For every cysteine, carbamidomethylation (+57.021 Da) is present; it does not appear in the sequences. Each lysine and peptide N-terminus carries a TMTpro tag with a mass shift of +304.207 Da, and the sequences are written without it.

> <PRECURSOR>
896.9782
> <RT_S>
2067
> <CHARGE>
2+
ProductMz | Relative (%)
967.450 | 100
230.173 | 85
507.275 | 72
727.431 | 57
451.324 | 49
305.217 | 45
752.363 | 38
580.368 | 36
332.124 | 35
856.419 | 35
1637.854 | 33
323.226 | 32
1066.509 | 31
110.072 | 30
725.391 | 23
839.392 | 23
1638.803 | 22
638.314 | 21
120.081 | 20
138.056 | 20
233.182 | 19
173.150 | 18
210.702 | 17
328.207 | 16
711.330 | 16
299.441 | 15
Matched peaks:
y1 +K 451.324
y2 +E 580.368
y3 +F 727.431
b2 +SD 507.275
b3 +M 638.314
b4 +N 752.363
b5 +S 839.392
b6 +Q 967.450
b7 +V 1066.509
imm. F 120.081
intact tag 305.217
Sequences that fit:
- SDMNSQVFEK | almost certain
Mods: only the fixed ones | Monoisotopic mass: 1791.9322 Da | Precursor mass error: +5.4 ppm | Explained intensity: 54% | Bond coverage: 8 of 9 | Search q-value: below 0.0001 | From protein: Transport and Golgi organization protein 1 homolog (Mia3, Q8BI84) | Precursor neutral mass: 1791.942 Da | Residues the ladder does not order: S1-D2

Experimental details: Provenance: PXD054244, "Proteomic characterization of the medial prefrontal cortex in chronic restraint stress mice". Organism: Mus musculus. Sample conditions: material: medial prefrontal cortex. Cleaved with trypsin. Run on Orbitrap Fusion Lumos.